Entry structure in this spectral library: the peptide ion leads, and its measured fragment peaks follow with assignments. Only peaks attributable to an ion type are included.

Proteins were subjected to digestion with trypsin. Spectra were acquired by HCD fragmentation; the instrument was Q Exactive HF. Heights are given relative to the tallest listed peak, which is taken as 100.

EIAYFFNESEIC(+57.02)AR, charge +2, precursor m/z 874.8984
120.081 56 immonium F
136.075 100 immonium Y
175.119 27 y1
207.112 19 int. AY-28
215.138 72 a2
225.122 10 b2-18
235.107 17 int. AY
243.133 43 b2
244.092 10 int. NE
246.154 10 y2
283.143 16 int. YF-28
296.159 27 b3-18
311.138 9 int. YF
314.170 43 b3
406.185 18 y3
459.223 9 b4-18
519.269 19 y4
648.310 8 y5
735.343 35 y6
864.383 20 y7
978.427 44 y8
1125.495 71 y9
1272.563 58 y10
1435.631 21 y11
1506.667 15 y12
How sure: 99%